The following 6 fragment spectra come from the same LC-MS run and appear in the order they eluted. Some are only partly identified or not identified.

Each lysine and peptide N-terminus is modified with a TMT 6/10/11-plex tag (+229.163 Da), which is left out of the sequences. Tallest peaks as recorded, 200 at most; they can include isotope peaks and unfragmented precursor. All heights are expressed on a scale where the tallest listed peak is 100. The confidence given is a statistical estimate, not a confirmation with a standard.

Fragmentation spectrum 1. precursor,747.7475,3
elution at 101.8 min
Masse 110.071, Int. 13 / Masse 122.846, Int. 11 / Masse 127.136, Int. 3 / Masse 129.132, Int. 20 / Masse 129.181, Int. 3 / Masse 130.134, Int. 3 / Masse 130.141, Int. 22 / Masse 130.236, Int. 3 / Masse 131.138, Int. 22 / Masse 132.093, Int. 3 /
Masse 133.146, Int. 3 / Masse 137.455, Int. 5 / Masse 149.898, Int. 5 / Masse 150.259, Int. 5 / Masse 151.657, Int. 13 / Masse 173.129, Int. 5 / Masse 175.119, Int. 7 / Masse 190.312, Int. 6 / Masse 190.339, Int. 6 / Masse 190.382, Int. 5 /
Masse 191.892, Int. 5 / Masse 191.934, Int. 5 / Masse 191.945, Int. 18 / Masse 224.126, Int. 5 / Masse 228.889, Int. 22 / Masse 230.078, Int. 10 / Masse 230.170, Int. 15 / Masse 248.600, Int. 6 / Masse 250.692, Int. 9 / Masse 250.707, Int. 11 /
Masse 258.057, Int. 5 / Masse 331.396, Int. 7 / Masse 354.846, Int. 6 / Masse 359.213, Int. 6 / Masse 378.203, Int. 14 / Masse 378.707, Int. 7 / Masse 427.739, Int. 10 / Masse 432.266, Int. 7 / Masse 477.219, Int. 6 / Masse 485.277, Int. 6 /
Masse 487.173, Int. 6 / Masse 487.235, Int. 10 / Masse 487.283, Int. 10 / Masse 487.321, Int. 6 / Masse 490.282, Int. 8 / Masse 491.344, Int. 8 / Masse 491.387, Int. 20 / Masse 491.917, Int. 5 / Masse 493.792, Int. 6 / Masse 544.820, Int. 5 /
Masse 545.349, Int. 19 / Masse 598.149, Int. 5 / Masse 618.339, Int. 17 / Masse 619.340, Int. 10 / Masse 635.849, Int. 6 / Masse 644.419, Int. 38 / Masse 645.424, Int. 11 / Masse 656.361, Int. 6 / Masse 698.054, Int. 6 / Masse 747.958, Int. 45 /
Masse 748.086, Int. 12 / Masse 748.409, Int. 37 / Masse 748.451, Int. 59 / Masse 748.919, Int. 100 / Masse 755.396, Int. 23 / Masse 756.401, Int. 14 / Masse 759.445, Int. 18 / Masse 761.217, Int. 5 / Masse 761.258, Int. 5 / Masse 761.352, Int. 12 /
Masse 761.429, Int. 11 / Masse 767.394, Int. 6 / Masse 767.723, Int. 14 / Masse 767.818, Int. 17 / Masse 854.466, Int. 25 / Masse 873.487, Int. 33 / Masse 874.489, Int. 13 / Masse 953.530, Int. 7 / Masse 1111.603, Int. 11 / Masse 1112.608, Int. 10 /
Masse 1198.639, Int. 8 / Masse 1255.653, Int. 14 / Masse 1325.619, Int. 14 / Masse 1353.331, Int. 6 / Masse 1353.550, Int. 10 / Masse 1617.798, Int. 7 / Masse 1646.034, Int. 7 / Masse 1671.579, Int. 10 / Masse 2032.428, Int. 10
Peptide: TTLVN(deam)NLGSGTVVHQAMIR (highly likely, 90%)
Interpreted peaks: 110.071 is imm(H); 127.136 is reporter; 129.132 is reporter; 130.134 is reporter; 130.141 is reporter; 131.138 is reporter; 175.119 is y1; 230.170 is whole tag; 378.203 is y6++; 378.707 is y6++ 13C; 427.739 is y7++; 432.266 is b2; 490.282 is y4; 545.349 is b3; 618.339 is y5; 619.340 is y5 13C; 644.419 is b4; 645.424 is b4 13C; 755.396 is y6; 756.401 is y6 13C; 759.445 is b5; 854.466 is y7; 873.487 is b6; 874.489 is b6 13C; 953.530 is y8; 1111.603 is y10; 1112.608 is y10 13C; 1198.639 is y11; 1255.653 is y12

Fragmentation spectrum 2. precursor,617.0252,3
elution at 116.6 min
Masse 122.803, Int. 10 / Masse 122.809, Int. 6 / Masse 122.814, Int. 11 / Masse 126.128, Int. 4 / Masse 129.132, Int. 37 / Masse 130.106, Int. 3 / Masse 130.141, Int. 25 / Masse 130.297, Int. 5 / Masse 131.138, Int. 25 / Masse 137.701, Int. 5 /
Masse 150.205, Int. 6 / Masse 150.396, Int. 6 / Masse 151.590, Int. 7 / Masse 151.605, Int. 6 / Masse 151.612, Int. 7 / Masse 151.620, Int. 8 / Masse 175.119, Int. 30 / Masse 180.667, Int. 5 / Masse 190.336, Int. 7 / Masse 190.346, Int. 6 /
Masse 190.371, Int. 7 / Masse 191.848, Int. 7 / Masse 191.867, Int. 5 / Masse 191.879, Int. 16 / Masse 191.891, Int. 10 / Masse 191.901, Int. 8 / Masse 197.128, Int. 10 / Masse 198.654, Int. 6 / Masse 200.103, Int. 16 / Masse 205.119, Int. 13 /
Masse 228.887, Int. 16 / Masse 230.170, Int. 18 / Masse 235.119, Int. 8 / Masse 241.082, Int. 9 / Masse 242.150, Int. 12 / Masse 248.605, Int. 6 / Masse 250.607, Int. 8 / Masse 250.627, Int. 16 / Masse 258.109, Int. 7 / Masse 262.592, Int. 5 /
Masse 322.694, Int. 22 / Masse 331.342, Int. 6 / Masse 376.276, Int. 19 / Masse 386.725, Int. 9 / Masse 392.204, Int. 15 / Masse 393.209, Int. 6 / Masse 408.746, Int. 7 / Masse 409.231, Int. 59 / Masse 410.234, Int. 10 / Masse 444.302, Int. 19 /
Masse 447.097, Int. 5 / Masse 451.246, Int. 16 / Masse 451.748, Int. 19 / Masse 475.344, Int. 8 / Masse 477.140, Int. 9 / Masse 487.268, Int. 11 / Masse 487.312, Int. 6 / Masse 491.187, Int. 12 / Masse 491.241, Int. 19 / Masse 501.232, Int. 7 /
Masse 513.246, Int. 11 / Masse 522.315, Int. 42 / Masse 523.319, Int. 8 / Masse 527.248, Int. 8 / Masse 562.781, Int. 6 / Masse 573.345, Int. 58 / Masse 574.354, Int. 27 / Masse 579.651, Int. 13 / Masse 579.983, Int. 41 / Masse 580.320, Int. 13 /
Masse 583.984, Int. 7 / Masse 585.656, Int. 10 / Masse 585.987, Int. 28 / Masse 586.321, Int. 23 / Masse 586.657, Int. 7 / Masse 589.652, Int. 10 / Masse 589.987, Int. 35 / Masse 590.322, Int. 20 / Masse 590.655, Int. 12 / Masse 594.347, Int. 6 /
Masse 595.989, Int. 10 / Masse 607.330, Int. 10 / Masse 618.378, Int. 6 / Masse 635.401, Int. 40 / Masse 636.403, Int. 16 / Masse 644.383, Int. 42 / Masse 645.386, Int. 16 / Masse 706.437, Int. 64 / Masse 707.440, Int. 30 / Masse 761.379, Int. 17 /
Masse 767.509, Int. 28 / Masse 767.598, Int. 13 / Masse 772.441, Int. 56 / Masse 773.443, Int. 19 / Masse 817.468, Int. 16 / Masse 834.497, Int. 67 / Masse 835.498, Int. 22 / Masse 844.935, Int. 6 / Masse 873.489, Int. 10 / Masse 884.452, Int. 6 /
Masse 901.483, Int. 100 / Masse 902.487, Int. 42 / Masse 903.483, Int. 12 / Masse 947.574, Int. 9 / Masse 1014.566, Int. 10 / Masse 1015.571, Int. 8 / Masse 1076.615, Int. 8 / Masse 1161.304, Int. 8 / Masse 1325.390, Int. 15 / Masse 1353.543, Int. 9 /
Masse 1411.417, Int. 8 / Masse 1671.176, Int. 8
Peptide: TLEAQEIQAILPHR as its M+1 isotope (almost certain, 99%)
Interpreted peaks: 126.128 is reporter; 129.132 is reporter; 130.141 is reporter; 131.138 is reporter; 175.119 is y1; 200.103 is internal AQ; 205.119 is y3++; 230.170 is whole tag; 235.119 is internal PH; 242.150 is internal IQ; 258.109 is internal QE; 392.204 is y3-NH3; 393.209 is y3-NH3 13C; 409.231 is y3; 410.234 is y3 13C; 444.302 is b2; 522.315 is y4; 523.319 is y4 13C; 573.345 is b3; 574.354 is b3 13C; 635.401 is y5; 636.403 is y5 13C; 644.383 is b4; 645.386 is b4 13C; 706.437 is y6; 707.440 is y6 13C; 772.441 is b5; 773.443 is b5 13C; 817.468 is y7-NH3; 834.497 is y7; 835.498 is y7 13C; 873.489 is a6; 884.452 is b6-NH3; 901.483 is b6; 902.487 is b6 13C; 903.483 is b6 13C2; 947.574 is y8; 1014.566 is b7; 1015.571 is b7 13C; 1076.615 is y9

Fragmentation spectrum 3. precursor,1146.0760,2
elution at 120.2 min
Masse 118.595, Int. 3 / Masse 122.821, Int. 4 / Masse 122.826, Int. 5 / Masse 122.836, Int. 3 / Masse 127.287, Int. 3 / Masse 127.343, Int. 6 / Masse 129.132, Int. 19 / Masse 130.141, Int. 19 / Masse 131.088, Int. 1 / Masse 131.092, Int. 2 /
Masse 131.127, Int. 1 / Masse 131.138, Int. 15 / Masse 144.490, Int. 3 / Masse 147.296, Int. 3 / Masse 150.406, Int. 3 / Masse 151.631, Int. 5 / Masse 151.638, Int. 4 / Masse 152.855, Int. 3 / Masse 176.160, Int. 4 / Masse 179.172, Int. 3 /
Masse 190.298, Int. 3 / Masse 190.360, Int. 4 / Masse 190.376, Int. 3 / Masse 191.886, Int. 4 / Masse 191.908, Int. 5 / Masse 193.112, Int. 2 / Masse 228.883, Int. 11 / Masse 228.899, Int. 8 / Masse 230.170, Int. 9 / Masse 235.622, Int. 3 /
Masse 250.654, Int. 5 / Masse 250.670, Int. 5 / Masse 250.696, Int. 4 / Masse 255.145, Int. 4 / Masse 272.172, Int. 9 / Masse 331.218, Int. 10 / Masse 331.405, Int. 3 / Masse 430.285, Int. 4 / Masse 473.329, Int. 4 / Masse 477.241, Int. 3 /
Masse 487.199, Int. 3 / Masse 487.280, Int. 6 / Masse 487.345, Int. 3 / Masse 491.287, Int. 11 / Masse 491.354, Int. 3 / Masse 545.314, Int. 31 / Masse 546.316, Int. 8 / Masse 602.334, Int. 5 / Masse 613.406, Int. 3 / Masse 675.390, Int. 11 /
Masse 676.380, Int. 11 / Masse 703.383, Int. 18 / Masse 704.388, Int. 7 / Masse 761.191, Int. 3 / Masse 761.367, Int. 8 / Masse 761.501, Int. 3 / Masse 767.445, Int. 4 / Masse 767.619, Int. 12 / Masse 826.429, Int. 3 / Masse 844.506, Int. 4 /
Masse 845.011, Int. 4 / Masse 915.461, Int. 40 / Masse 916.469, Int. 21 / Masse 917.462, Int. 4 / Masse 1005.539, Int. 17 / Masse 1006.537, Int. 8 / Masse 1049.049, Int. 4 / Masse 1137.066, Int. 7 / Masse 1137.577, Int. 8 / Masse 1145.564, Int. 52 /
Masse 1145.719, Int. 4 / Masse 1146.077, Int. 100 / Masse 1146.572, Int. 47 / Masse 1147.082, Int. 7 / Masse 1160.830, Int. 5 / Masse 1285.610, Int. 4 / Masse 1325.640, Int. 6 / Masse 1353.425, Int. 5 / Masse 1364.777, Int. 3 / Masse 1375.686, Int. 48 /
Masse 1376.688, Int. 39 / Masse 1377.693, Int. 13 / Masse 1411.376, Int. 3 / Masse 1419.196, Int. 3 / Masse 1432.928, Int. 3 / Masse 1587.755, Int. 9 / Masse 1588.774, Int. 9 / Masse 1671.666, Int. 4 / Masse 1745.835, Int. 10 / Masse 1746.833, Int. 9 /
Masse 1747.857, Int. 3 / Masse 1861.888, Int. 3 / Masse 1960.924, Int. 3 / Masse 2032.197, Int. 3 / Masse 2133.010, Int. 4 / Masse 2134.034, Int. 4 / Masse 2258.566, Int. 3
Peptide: TVDGTPDPSADSIEGSFIPR as its M+1 isotope (highly likely, 90%)
Interpreted peaks: 129.132 is reporter; 130.141 is reporter; 131.138 is reporter; 230.170 is whole tag; 255.145 is y2-NH3; 272.172 is y2; 331.218 is b1; 430.285 is b2; 545.314 is b3; 546.316 is b3 13C; 602.334 is b4; 675.390 is a5; 676.380 is y6; 703.383 is b5; 704.388 is b5 13C; 915.461 is b7; 916.469 is b7 13C; 1005.539 is y9; 1006.537 is y9 13C; 1137.066 is p-NH3++; 1137.577 is p-NH3++ 13C; 1285.610 is b11; 1375.686 is y13; 1376.688 is y13 13C; 1377.693 is y13 13C2; 1587.755 is y15; 1745.835 is y17; 1746.833 is y17 13C

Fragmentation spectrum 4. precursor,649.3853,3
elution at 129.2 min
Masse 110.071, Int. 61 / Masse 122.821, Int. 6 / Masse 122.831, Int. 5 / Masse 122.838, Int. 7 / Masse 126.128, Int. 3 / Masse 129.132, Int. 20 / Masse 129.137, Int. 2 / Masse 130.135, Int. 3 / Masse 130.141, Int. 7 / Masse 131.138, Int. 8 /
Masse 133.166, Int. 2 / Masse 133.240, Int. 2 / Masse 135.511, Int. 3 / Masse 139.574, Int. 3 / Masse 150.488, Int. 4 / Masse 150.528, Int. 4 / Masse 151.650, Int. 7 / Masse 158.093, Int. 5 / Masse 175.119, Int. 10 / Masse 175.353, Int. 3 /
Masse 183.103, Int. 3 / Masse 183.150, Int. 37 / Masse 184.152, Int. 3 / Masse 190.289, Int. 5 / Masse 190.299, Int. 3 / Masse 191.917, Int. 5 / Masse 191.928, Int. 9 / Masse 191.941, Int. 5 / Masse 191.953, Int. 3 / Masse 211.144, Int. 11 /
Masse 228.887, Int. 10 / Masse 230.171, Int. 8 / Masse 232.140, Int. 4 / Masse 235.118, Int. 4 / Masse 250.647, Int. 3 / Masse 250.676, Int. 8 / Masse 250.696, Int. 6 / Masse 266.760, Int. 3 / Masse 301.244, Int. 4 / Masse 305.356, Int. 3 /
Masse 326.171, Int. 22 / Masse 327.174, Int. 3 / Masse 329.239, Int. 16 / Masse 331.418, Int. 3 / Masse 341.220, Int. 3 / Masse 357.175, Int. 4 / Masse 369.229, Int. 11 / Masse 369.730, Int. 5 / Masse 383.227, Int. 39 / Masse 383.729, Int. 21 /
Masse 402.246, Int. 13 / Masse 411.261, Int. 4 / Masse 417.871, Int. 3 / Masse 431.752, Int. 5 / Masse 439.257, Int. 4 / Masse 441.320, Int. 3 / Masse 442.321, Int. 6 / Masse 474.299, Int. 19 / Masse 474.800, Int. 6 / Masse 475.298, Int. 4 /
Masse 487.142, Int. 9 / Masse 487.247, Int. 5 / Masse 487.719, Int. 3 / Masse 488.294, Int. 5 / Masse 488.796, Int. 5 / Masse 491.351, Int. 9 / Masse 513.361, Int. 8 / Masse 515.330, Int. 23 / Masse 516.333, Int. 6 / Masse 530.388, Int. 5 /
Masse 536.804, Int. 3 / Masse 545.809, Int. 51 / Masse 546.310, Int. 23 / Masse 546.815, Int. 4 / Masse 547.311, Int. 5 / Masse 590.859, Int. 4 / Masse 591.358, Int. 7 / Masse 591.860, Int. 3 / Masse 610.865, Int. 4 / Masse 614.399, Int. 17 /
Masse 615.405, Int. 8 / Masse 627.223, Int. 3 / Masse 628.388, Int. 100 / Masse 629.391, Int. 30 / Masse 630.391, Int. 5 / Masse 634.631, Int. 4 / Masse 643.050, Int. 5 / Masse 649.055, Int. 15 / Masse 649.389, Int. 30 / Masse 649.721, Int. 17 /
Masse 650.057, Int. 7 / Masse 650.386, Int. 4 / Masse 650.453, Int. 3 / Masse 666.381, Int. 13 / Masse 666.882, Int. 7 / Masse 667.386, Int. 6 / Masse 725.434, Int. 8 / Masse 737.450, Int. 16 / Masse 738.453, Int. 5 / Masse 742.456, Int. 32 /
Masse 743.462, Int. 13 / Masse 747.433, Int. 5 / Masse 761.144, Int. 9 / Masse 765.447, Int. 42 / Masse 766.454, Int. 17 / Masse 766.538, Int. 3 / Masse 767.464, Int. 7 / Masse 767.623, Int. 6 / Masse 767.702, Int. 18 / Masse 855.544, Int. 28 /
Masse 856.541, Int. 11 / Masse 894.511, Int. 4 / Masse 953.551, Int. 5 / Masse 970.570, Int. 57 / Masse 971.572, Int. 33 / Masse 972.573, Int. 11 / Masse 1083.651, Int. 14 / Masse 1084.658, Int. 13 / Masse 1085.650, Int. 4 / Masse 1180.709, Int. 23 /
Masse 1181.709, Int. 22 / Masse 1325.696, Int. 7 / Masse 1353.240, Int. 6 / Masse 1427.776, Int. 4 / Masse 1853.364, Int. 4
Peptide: VIADHPIDIQVLGIGR as its M+1 isotope (almost certain, 99%)
Interpreted peaks: 110.071 is imm(H); 126.128 is reporter; 129.132 is reporter; 129.137 is reporter; 130.135 is reporter; 130.141 is reporter; 131.138 is reporter; 158.093 is y1-NH3; 175.119 is y1; 183.150 is internal PI-CO; 184.152 is internal PI-CO 13C; 211.144 is internal PI; 230.171 is whole tag; 232.140 is y2; 235.118 is internal HP; 301.244 is a1; 326.171 is internal PID; 327.174 is internal PID 13C; 329.239 is b1; 341.220 is internal IQV; 357.175 is internal DIQ; 383.227 is b5++; 383.729 is b5++ 13C; 402.246 is y4; 431.752 is b6++; 439.257 is internal PIDI; 442.321 is b2; 488.294 is b7++; 488.796 is b7++ 13C; 513.361 is b3; 515.330 is y5; 516.333 is y5 13C; 536.804 is b8-H2O++; 545.809 is b8++; 546.310 is b8++ 13C; 546.815 is b8++ 13C2; 590.859 is y11++; 591.358 is y11++ 13C; 591.860 is y11++ 13C2; 614.399 is y6; 615.405 is y6 13C; 628.388 is b4; 629.391 is b4 13C; 630.391 is b4 13C2; 643.050 is p-H2O+++; 649.055 is p+++; 649.389 is p+++ 13C; 649.721 is p+++ 13C2; 650.057 is p+++ 13C3; 666.381 is b10++; 666.882 is b10++ 13C; 667.386 is b10++ 13C2; 725.434 is y7-NH3; 737.450 is a5; 738.453 is a5 13C; 742.456 is y7; 743.462 is y7 13C; 747.433 is b5-H2O; 765.447 is b5; 766.454 is b5 13C; 767.464 is b5 13C2; 855.544 is y8; 856.541 is y8 13C; 953.551 is y9-NH3; 970.570 is y9; 971.572 is y9 13C; 972.573 is y9 13C2; 1083.651 is y10; 1084.658 is y10 13C; 1180.709 is y11; 1181.709 is y11 13C

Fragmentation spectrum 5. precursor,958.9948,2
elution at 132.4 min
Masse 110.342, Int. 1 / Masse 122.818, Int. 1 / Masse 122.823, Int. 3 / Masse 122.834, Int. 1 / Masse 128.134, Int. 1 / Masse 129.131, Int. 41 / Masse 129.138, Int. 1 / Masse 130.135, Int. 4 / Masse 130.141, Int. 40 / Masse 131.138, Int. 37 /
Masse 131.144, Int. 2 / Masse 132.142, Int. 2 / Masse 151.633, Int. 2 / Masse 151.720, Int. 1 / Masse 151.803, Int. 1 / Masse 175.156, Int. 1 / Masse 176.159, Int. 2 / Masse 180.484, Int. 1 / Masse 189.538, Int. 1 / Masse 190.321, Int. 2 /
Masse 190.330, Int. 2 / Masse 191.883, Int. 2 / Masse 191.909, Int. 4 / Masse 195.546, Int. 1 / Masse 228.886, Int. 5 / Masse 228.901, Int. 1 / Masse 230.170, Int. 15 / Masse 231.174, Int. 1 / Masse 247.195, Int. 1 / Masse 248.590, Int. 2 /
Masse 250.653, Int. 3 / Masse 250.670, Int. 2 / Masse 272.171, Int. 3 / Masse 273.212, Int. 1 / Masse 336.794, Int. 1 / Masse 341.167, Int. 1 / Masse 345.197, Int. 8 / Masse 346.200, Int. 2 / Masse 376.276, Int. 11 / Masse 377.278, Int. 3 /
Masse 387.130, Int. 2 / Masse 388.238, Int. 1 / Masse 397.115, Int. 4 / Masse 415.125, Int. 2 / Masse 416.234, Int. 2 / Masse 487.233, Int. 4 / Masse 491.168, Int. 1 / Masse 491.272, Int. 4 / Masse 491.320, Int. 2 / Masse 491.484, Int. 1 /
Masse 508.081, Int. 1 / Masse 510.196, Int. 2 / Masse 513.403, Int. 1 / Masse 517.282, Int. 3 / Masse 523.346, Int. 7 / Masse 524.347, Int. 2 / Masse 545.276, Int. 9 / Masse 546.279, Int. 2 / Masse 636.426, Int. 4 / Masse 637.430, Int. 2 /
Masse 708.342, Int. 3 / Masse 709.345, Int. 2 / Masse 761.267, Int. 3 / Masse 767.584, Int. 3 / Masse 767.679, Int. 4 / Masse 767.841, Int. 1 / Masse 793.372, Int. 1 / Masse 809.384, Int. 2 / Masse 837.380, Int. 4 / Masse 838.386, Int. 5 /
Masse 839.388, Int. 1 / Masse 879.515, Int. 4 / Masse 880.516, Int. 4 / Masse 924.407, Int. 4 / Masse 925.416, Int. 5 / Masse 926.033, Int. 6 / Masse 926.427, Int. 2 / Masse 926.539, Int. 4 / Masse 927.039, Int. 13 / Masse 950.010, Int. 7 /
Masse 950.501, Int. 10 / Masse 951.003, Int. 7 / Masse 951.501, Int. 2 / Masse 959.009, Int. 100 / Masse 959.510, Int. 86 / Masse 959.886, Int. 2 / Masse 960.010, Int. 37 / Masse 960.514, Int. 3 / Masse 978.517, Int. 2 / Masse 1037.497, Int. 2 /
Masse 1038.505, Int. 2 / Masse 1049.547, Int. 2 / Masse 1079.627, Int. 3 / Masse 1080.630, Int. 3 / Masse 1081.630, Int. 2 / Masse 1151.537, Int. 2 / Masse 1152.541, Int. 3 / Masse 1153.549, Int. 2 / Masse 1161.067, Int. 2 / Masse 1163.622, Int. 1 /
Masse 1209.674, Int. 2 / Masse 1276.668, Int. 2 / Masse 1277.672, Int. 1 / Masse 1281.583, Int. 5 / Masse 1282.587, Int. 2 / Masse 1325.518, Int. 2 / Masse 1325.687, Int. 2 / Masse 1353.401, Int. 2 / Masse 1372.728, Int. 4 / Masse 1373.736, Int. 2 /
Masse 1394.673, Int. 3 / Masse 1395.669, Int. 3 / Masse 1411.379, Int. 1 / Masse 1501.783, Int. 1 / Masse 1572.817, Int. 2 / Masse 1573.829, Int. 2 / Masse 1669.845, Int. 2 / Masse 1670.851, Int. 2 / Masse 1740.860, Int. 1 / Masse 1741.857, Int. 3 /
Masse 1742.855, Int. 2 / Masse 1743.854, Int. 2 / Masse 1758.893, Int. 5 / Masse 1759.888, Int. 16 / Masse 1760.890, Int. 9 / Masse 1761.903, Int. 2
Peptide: DAEYESIN(deam)ELFK (more likely than not, 80%)
Interpreted peaks: 128.134 is reporter; 129.131 is reporter; 129.138 is reporter; 130.135 is reporter; 130.141 is reporter; 131.138 is reporter; 131.144 is reporter; 132.142 is reporter 13C; 230.170 is whole tag; 231.174 is whole tag 13C; 345.197 is b1; 346.200 is b1 13C; 376.276 is y1; 377.278 is y1 13C; 388.238 is a2; 416.234 is b2; 517.282 is a3; 523.346 is y2; 524.347 is y2 13C; 545.276 is b3; 546.279 is b3 13C; 636.426 is y3; 637.430 is y3 13C; 708.342 is b4; 709.345 is b4 13C; 809.384 is a5; 837.380 is b5; 924.407 is b6; 950.010 is p-H2O++; 950.501 is p-NH3++; 951.003 is p-NH3++ 13C; 951.501 is p-NH3++ 13C2; 1037.497 is b7; 1152.541 is b8; 1153.549 is b8 13C; 1209.674 is y8; 1281.583 is b9; 1282.587 is b9 13C; 1372.728 is y9; 1373.736 is y9 13C; 1394.673 is b10; 1395.669 is b10 13C; 1501.783 is y10; 1572.817 is y11; 1573.829 is y11 13C

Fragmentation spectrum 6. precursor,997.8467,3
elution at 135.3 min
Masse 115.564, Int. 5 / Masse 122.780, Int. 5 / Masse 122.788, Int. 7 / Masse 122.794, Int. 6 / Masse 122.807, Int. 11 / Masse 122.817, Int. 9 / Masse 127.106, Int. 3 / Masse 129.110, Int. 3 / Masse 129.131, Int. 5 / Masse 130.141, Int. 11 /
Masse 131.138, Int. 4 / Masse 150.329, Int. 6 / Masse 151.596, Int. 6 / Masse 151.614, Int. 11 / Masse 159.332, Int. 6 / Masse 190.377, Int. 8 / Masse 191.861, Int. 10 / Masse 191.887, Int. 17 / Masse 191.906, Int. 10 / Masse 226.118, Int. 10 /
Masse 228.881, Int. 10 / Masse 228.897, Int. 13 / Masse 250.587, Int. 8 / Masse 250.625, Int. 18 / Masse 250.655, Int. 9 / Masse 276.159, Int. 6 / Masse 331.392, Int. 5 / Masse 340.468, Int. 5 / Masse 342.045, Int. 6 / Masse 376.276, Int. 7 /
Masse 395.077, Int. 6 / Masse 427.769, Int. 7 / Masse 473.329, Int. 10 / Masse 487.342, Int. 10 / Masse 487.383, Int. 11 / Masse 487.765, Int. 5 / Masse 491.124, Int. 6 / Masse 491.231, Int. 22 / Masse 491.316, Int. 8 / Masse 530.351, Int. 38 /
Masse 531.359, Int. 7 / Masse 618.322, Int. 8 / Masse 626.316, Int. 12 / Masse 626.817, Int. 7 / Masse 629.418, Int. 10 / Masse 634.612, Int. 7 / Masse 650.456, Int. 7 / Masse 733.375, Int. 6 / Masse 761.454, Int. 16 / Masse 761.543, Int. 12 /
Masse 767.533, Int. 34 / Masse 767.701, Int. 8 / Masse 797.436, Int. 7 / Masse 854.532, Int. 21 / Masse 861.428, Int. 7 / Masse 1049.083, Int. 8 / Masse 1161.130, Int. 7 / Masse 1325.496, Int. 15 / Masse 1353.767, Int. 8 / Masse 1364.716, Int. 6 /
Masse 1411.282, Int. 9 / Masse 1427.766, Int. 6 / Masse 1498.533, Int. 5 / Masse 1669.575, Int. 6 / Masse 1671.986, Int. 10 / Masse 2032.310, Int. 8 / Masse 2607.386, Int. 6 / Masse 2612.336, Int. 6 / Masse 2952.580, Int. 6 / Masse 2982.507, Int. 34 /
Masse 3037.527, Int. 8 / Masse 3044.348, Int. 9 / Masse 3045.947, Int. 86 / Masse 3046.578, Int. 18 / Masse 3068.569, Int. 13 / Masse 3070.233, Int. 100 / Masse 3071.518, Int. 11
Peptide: DM(ox)IGAQLNYLATADEN(deam)GNPQVGPK (more likely than not, 65%) / DM(ox)IGAQLNYLATADENGNPQVGPK as its M+1 isotope (less likely, 15%) / DM(ox)IGAQLNYLATADENGN(deam)PQVGPK (less likely, 10%)
A deamidated peptide is hard to tell from a heavier isotope of the unmodified one.
Interpreted peaks (first sequence): 129.131 is reporter; 130.141 is reporter; 131.138 is reporter; 376.276 is y1; 427.769 is y6++; 473.329 is y2; 530.351 is y3; 531.359 is y3 13C; 629.418 is y4; 733.375 is b5; 797.436 is b6-CH4SO; 854.532 is y6; 861.428 is b6; 1364.716 is b10

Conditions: Taxon: Lacticaseibacillus rhamnosus. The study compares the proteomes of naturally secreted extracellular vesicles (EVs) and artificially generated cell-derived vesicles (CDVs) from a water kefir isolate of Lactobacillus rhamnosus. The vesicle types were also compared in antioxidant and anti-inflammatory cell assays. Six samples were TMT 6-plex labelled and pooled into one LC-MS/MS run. Sample conditions: strain: BS-Pro-8 (KCTC 15876BP); material: bacterial vesicles (extracellular vesicles and cell-derived vesicles, pooled); method: TMT 6-plex, nano-LC C18, Orbitrap Exploris 480; tmt channels: extracellular vesicles and cell-derived vesicles. Peptides were produced with trypsin as the protease. Spectra were acquired by HCD fragmentation.